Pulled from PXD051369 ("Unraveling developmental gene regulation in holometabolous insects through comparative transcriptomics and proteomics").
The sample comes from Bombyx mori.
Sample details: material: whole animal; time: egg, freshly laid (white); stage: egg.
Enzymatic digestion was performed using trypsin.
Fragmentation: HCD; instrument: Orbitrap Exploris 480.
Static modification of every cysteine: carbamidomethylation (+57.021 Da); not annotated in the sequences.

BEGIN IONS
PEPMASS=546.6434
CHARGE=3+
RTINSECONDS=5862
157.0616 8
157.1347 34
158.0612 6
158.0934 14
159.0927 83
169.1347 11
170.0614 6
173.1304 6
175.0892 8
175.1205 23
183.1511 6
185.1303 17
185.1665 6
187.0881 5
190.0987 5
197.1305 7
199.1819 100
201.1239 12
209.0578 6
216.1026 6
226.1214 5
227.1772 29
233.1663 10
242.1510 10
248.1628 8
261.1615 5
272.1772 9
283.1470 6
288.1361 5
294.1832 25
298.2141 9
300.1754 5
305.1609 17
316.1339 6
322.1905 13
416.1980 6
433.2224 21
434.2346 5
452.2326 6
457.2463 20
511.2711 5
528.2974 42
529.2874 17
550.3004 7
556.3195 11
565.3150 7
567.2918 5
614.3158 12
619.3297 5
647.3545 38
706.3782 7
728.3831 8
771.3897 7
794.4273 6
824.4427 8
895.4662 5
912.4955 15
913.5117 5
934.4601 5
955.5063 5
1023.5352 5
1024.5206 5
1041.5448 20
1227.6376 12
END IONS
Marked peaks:
IA-CO internal 157.1347
imm(W) 159.0927
IA internal 185.1303
a2 199.1819
b2 227.1772
LW-CO internal 272.1772
WE-CO internal 288.1361
y2 294.1832
b3 298.2141
LW internal 300.1754
WE internal 316.1339
y3 457.2463
y4 556.3195
y9^2+ 614.3158
y11^2+ 706.3782
y7-NH3 895.4662
y7 912.4955
y8-H2O 1023.5352
y8-NH3 1024.5206
y8 1041.5448
y9 1227.6376
Top candidate: LIALWENNKVYFK
Reliability: confident
PTMs: none
Chemical formula: C80H120N18O19
Calculated mass: 1636.8977 Da
Precursor mass error: +6.5 ppm
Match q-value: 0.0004
Neutral mass: 1636.908 Da
Order not fixed by the main ion series: N7-K9, F12-K13